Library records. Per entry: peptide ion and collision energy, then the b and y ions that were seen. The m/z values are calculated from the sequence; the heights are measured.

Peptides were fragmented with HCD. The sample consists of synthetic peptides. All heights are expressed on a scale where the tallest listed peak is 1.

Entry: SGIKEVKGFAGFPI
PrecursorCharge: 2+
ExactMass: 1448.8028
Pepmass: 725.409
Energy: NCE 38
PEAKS
#1 132.102 = 0.01 [y1]
#2 145.061 = 0.01 [b2]
#3 229.155 = 1.00 [y2]
#4 258.145 = 0.04 [b3]
#5 376.223 = 0.03 [y3]
#6 386.240 = 0.03 [b4]
#7 509.290 = 0.01 [b10^2]
#8 515.282 = 0.13 [b5]
#9 537.801 = 0.01 [b11^2]
#10 614.351 = 0.10 [b6]
#11 742.446 = 0.01 [b7]
#12 799.467 = 0.02 [b8]
#13 836.466 = 0.02 [y8]
#14 946.536 = 0.03 [b9]
#15 1017.573 = 0.01 [b10]
#16 1074.594 = 0.02 [b11]
#17 1221.663 = 0.05 [b12]
END

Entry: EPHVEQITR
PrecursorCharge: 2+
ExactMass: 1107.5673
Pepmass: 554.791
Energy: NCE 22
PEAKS
#1 175.119 = 0.01 [y1]
#2 227.103 = 0.01 [b2]
#3 276.167 = 0.01 [y2]
#4 364.162 = 0.01 [b3]
#5 389.251 = 0.01 [y3]
#6 441.743 = 1.00 [y7^2]
#7 463.230 = 0.01 [b4]
#8 490.270 = 0.24 [y8^2]
#9 517.309 = 0.02 [y4]
#10 592.273 = 0.01 [b5]
#11 646.352 = 0.06 [y5]
#12 720.331 = 0.01 [b6]
#13 745.420 = 0.03 [y6]
#14 833.415 = 0.01 [b7]
#15 882.479 = 0.02 [y7]
#16 934.463 = 0.01 [b8]
END

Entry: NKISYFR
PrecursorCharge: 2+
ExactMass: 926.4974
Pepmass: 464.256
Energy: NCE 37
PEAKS
#1 175.119 = 0.26 [y1]
#2 243.145 = 0.14 [b2]
#3 322.187 = 0.08 [y2]
#4 356.229 = 0.08 [b3]
#5 407.235 = 0.03 [y6^2]
#6 485.251 = 0.08 [y3]
#7 572.283 = 1.00 [y4]
#8 685.367 = 0.80 [y5]
#9 813.462 = 0.02 [y6]
END

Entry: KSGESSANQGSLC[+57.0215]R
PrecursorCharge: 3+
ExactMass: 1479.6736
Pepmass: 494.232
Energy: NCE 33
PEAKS
#1 168.078 = 0.01 [y2^2]
#2 175.119 = 0.15 [y1]
#3 216.134 = 0.02 [b2]
#4 224.620 = 0.05 [y3^2]
#5 268.136 = 0.03 [y4^2]
#6 273.156 = 0.01 [b3]
#7 288.635 = 0.01 [b6^2]
#8 296.647 = 0.01 [y5^2]
#9 324.153 = 0.02 [b7^2]
#10 335.150 = 0.38 [y2]
#11 360.677 = 0.02 [y6^2]
#12 381.175 = 0.06 [b8^2]
#13 402.198 = 0.08 [b4]
#14 445.204 = 0.04 [b9^2]
#15 448.234 = 0.40 [y3]
#16 453.217 = 0.01 [y8^2]
#17 473.715 = 0.01 [b10^2]
#18 489.230 = 0.10 [b5]
#19 535.266 = 0.42 [y4]
#20 540.249 = 0.05 [y10^2]
#21 576.262 = 0.28 [b6]
#22 592.287 = 1.00 [y5]
#23 647.299 = 0.36 [b7]
#24 720.346 = 0.17 [y6]
#25 761.342 = 0.18 [b8]
#26 834.389 = 0.05 [y7]
#27 889.401 = 0.01 [b9]
#28 946.422 = 0.01 [b10]
END

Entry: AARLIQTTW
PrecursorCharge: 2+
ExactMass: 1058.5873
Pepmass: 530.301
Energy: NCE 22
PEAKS
#1 205.097 = 1.00 [y1]
#2 299.183 = 0.02 [b3]
#3 306.145 = 0.22 [y2]
#4 377.732 = 0.04 [b7^2]
#5 407.193 = 0.09 [y3]
#6 412.267 = 0.02 [b4]
#7 428.256 = 0.13 [b8^2]
#8 525.351 = 0.16 [b5]
#9 535.251 = 0.09 [y4]
#10 653.409 = 0.26 [b6]
#11 754.457 = 0.27 [b7]
#12 855.505 = 0.94 [b8]
END